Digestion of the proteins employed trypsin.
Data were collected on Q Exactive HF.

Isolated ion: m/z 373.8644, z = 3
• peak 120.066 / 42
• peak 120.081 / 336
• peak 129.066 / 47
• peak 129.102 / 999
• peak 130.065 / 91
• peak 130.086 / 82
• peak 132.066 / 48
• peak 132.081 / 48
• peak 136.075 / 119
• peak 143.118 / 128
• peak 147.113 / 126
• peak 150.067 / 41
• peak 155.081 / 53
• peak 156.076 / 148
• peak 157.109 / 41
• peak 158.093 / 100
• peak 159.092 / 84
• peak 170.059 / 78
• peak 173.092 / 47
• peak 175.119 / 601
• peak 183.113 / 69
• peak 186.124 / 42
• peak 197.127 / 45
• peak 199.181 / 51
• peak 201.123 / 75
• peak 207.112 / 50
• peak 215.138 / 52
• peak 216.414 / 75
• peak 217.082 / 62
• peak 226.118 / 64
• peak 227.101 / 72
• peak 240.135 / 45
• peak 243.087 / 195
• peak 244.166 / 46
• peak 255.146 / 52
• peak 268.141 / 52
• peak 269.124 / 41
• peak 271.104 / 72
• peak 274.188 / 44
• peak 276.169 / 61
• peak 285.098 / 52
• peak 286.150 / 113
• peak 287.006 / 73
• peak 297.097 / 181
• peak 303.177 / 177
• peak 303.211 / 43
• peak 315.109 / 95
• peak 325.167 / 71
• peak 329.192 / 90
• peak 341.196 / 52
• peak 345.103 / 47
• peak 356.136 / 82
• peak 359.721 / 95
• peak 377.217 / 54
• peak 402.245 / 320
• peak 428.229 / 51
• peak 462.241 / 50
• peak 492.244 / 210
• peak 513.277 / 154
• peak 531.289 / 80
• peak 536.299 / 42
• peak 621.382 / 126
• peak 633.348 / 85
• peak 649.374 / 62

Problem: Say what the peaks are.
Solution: 175.119 = y1+ | 303.177 = y2+ | 402.245 = y3+ | 531.289 = y4+ | 276.169 = b2+ | 377.217 = b3+ | 492.244 = b4+ | 157.109 = y1-H2O+ | 158.093 = y1-NH3+ | 286.150 = y2-NH3+ | 513.277 = y4-H2O+ | 120.081 = immonium F

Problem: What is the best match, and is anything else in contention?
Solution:
#1 KFTDPEVQR [firm, 99%]

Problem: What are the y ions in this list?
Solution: y1, y2, y3 and y4.